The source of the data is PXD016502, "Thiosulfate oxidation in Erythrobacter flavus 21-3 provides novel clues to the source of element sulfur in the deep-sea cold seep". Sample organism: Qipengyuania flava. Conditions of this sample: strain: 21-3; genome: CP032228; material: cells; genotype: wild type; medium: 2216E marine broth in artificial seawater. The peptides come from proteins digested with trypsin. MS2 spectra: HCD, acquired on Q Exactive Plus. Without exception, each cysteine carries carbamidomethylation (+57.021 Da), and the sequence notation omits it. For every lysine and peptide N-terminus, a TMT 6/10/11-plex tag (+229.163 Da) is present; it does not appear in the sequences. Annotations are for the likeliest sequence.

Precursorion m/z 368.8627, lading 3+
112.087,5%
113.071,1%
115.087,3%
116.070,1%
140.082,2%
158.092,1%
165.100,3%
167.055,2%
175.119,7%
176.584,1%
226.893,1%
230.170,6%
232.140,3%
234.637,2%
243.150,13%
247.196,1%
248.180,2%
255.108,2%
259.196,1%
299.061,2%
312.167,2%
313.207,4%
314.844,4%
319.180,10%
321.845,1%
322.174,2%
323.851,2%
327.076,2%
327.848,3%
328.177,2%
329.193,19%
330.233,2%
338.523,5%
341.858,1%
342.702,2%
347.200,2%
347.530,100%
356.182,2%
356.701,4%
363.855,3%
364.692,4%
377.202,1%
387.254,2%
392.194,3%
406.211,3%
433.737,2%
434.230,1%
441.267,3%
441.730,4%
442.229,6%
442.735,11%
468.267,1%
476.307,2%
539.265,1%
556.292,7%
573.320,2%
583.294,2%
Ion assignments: 175.119: y1; 232.140: y2; 329.193: y3; 165.100: y3++; 243.150: y4++; 364.692: y6++; 377.202: b1; 158.092: y1-NH3; 312.167: y3-NH3; 468.267: y4-NH3; 234.637: y4-NH3++; 583.294: y5-NH3; 356.182: y6-NH3++; 441.267: b2-CH4SO; 556.292: b3-CH4SO; 347.530: p-CH4SO+++; 112.087: R-NH3 immonium; 230.170: cleaved tag
Leading candidate: M(+15.99)QDRPGR
Confidence: 99%
Monoisotopic mass: 1103.5709 Da
Explained intensity: 63%
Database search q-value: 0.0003
Taxon: Qipengyuania flava
Precursor neutral mass: 1103.566 Da
Order not shown by the fragments: Q2-D3